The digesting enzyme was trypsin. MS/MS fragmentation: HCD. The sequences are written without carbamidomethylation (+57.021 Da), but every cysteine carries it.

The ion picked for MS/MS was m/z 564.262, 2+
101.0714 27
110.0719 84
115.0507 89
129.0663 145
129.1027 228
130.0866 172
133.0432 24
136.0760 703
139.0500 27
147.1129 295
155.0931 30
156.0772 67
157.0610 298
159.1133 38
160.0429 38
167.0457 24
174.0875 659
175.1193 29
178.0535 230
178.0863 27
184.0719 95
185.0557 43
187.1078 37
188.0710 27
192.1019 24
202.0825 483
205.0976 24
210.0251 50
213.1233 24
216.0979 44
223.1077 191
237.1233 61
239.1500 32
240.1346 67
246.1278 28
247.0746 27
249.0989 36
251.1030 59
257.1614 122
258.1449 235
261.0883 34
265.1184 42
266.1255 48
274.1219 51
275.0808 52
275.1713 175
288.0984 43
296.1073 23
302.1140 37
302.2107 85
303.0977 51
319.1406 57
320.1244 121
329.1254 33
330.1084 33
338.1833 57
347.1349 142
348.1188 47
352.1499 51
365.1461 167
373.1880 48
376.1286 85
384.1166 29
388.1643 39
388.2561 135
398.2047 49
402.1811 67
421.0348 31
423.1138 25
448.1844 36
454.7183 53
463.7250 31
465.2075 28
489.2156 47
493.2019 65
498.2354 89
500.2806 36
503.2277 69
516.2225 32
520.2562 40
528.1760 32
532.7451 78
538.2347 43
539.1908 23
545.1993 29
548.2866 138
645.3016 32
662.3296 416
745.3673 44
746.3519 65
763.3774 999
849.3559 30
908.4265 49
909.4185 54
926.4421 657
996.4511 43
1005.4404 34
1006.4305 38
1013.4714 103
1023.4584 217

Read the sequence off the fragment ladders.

The precursor appears at m/z 564.262 with charge 2+; its neutral mass is 1126.509 Da.

The y ladder begins at 19.018 (water plus a proton) and is read from the C-terminus:
y1 147.1129: +128.0951 = K
y2 275.1713: +128.0584 = Q
y3 388.2561: +113.0848 = L/I
y4 548.2866: +160.0305 = C(+57.02)
y5 662.3296: +114.0430 = N
y6 763.3774: +101.0478 = T
y7 926.4421: +163.0647 = Y
y8 1013.4714: +87.0293 = S
Delta (MH+ - last y): 114.05 = N

b series, N-terminal end first, starting from the mass of a proton (1.007):
b2 202.0825: +201.0752 = possibly N + S
b3 365.1461: +163.0636 = Y

Spectrum assigned to NSYTNCLQK (calc. 1126.508 Da). Note that the steps do not separate L from I.

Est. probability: 99%
Peak identities: 147.1129: y1, 275.1713: y2, 388.2561: y3, 548.2866: y4, 662.3296: y5, 763.3774: y6, 926.4421: y7, 463.7250: y7^2, 1013.4714: y8, 202.0825: b2, 365.1461: b3, 129.1027: y1-18, 130.0866: y1-17, 257.1614: y2-18, 258.1449: y2-17, 645.3016: y5-17, 745.3673: y6-18, 746.3519: y6-17, 373.1880: y6-18^2, 908.4265: y7-18, 909.4185: y7-17, 454.7183: y7-18^2, 996.4511: y8-17, 498.2354: y8-18^2, 184.0719: b2-18, 185.0557: b2-17, 347.1349: b3-18, 348.1188: b3-17, 448.1844: b4-18, 174.0875: a2, 216.0979: int(TN), 223.1077: int(SY-28), 237.1233: int(YT-28), 246.1278: int(CL-28), 251.1030: int(SY), 265.1184: int(YT), 274.1219: int(CL), 275.0808: int(NC), 352.1499: int(SYT), 376.1286: int(TNC), 388.1643: int(NCL), 402.1811: int(CLQ), 489.2156: int(TNCL), 516.2225: int(NCLQ), 539.1908: int(YTNC), 101.0714: imm Q, 133.0432: imm C(cam), 136.0760: imm Y